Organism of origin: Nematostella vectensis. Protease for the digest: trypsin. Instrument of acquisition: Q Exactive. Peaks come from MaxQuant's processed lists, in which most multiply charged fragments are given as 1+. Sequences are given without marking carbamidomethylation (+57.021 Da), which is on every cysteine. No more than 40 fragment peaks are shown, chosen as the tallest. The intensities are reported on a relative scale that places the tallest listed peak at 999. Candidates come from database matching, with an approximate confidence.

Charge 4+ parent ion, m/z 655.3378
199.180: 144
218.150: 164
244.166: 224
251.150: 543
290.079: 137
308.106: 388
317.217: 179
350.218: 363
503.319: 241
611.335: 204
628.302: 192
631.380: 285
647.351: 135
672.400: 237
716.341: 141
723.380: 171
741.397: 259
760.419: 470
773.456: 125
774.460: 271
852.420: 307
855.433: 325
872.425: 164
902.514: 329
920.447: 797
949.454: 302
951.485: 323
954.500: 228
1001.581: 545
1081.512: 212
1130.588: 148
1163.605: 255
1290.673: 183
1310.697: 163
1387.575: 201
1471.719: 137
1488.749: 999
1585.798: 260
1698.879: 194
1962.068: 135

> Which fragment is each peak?
y2: 218.150
y3: 317.217
y5: 503.319
y6: 631.380
y7: 760.419
y8: 920.447
y10: 1130.588
b2: 251.150
b3: 350.218
b5: 628.302
b6: 741.397
b7: 855.433
b8: 954.500
b12: 1488.749
b13: 1585.798
b14: 1698.879
b6-H2O: 723.380
b12-NH3: 1471.719
int. CE: 290.079

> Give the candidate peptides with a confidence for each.
* IHVYDLNVNKYEPLCEQSVVAK (0.99)